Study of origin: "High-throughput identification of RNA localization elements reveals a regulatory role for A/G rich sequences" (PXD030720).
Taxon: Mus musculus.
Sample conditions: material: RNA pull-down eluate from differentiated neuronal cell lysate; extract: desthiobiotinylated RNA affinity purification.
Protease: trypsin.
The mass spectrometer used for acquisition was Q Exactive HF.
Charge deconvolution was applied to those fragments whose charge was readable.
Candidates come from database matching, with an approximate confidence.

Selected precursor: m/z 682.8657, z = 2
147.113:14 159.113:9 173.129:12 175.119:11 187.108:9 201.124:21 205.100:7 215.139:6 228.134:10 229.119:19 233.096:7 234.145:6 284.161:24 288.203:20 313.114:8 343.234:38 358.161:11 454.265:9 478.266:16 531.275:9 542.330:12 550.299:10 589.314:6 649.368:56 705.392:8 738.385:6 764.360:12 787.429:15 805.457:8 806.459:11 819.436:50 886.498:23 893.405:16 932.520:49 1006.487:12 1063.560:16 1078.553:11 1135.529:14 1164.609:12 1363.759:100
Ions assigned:
ion	m/z
y1 +K	147.113
y3 +PV	343.234
y5 +AQ	542.330
y6 +Y	705.392
y7 +N	819.436
y8 +I	932.520
y9 +M	1063.560
y10 +T	1164.609
b2 +LS	201.124
y4-NH3	454.265
b3-H2O	284.161
a2	173.129
First choice: LSTMINYAQPVK
P(correct): 99%
Other contenders: none found
Molecular formula: C61H101N15O18S
Calculated mass: 1363.7170 Da
Precursor mass error: -0.1 ppm
Explained intensity: 37%
Bonds covered: 8 of 11
Protein: 1-phosphatidylinositol 4,5-bisphosphate phosphodiesterase (Plcb4, Q91UZ1)
Residues: 565-576
Taxon: Mus musculus
Observed mass: 1363.717 Da
Residues the ladder does not order: L1-S2, A8-Q9, P10-V11